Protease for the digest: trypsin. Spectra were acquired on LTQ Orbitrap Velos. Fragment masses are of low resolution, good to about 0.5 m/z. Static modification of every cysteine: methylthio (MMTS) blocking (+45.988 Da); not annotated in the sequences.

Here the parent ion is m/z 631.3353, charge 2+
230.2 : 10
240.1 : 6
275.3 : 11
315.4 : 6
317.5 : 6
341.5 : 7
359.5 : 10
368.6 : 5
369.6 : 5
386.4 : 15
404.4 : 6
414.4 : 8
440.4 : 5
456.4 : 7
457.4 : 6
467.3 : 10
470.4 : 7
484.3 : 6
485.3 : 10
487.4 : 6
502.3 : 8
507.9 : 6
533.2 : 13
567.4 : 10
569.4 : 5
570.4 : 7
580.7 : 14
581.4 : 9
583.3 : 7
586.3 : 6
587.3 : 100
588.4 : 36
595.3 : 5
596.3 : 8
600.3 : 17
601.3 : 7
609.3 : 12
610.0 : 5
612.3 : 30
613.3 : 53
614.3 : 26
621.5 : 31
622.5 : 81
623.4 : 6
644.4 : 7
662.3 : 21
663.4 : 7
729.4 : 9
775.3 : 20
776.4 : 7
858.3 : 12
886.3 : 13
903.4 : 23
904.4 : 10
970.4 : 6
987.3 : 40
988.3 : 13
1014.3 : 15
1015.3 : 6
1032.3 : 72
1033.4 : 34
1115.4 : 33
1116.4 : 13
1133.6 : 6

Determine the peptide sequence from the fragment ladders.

Charge 2+ and m/z 631.3353 put the neutral mass of the precursor at 1260.656 Da.

y ladder, starting at 19.018 for water plus a proton, read from the C-terminus:
y2 275.3: +256.3 = a mass that would fit K/Q + K/Q
y4 533.2: +257.9 = a mass that would fit E + E
y5 662.3: +129.1 = E
y6 775.3: +113.0 = L/I
y7 903.4: +128.1 = K/Q
y8 1032.3: +128.9 = E
Subtract the last y ion from the whole peptide (MH+): 229.4 = possibly D + N, or K/Q + T (order not shown)

b ions, from the N-terminus, starting at a proton (1.007):
b2 230.2: +229.2 = possibly D + N, or K/Q + T (order not shown)
b4 487.4: +257.2 = possibly A + W, or E + K/Q, or R + T (order not shown)
b5 600.3: +112.9 = L/I
b6 729.4: +129.1 = E
b7 858.3: +128.9 = E
b8 987.3: +129.0 = E
b9 1115.4: +128.1 = K/Q
Gap from the last b ion to MH+ - H2O: 128.3 = K/Q

The steps fix <gap 229.2>E(K/Q)LEEE(K/Q)(K/Q), where a mass stands for residues that they leave open. Mass does not tell L from I, so L stands for either.

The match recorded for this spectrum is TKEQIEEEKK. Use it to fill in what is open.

The gap of 229.2 is TK, calculated 229.143.
Whole peptide: calculated 1260.656 Da, measured 1260.656.

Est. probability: 99%
Fragment ions:
| m/z | ion |
|---|---|
| 230.2 | b2+ |
| 275.3 | y2+ |
| 487.4 | b4+ |
| 533.2 | y4+ |
| 580.7 | y9++ |
| 583.3 | b5-NH3+ |
| 600.3 | b5+ |
| 601.3 | b5+ 13C |
| 622.5 | parent-H2O++ |
| 644.4 | y5-H2O+ |
| 662.3 | y5+ |
| 663.4 | y5+ 13C |
| 729.4 | b6+ |
| 775.3 | y6+ |
| 776.4 | y6+ 13C |
| 858.3 | b7+ |
| 886.3 | y7-NH3+ |
| 903.4 | y7+ |
| 904.4 | y7+ 13C |
| 970.4 | b8-NH3+ |
| 987.3 | b8+ |
| 988.3 | b8+ 13C |
| 1014.3 | y8-H2O+ |
| 1015.3 | y8-H2O+ 13C |
| 1032.3 | y8+ |
| 1033.4 | y8+ 13C |
| 1115.4 | b9+ |
| 1116.4 | b9+ 13C |